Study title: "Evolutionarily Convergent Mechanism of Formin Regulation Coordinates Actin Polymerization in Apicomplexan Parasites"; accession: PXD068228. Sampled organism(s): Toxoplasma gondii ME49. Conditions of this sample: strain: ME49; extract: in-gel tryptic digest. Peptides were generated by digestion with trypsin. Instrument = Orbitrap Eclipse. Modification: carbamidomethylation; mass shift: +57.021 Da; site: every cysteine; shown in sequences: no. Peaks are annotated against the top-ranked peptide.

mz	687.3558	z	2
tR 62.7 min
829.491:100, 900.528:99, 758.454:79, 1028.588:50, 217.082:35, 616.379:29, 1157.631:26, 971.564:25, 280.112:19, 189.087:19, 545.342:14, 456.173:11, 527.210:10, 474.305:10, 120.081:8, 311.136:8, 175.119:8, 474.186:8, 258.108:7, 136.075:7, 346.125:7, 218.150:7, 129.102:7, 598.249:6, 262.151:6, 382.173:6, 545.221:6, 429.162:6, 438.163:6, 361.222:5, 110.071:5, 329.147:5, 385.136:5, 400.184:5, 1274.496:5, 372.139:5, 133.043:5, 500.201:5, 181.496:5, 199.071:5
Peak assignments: y1 = 175.119, a2 = 189.087, b2-H2O = 199.071, b2 = 217.082, int EGA = 258.108, y2 = 262.151, int EGAA = 329.147, b3 = 346.125, y3 = 361.222, b4-H2O = 385.136, b5-H2O = 456.173, b5 = 474.186, y4 = 474.305, b6-H2O = 527.210, b6 = 545.221, y5 = 545.342, b7-H2O = 598.249, y6 = 616.379, y8 = 758.454, y9 = 829.491, y10 = 900.528, y11 = 971.564, y12 = 1028.588, y13 = 1157.631
Top candidate: SEEGAAAAAAALVSR
Estimated probability: 0.99
Molecular formula: C56H96N18O22 | Calculated mass: 1372.6947 Da | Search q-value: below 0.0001 | From protein: U2 small nuclear ribonucleoprotein family protein, putative (TGME49_205010, S8F8W2) | Species: Toxoplasma gondii | Residues the ladder does not order: S1-E2